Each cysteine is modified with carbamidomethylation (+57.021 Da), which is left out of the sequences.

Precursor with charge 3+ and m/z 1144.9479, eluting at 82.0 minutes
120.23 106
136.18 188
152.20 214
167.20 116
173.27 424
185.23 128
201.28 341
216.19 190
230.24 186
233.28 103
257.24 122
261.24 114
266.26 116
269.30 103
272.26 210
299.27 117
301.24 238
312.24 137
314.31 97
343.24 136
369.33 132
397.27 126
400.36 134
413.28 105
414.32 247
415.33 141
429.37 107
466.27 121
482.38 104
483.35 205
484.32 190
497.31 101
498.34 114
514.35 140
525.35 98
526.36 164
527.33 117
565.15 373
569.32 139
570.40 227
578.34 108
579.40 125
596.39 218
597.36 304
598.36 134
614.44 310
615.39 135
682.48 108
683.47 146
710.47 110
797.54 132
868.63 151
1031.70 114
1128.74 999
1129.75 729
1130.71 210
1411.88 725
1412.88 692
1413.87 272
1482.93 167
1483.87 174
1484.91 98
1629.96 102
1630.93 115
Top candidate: SLIDNALYGTQQVADTLFAPSVPYANLGLKPR - 99%
Modifications: none
Mass error: +3.8 ppm
Bond coverage: 15 of 31
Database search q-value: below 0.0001
Organism: Escherichia coli
Order not shown by the fragments: S1-L2, N5-L17, P20-V22, P31-R32
Peak assignments:
1128.74,y10+
1129.75,y10+ iso1
1411.88,y13+
1412.88,y13+ iso1
173.27,a2+
565.15,y10++
201.28,b2+
614.44,b6+ or y11++
597.36,b6-NH3+
570.40,y5+
596.39,b6-H2O+
272.26,y2+
136.18,Y immonium
1483.87,y14+ iso1
1482.93,y14+
526.36,b5-NH3+
868.63,y8+
683.47,y6+
400.36,y3+
598.36,b6-NH3+ iso1
797.54,y7+
257.24,y4++
1630.93,y15+ iso1
1031.70,y9+
710.47,b7-NH3+ or y20+++
429.37,b4+
120.23,F immonium
1629.96,y15+
525.35,b5-H2O+
314.31,b3+

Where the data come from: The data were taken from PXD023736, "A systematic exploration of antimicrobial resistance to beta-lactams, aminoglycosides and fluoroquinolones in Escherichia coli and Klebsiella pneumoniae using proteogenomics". Biological source: Escherichia coli. enzyme=trypsin. Data were collected with HCD fragmentation on Orbitrap Fusion Lumos. Expect fragment mass errors of up to 0.5 m/z.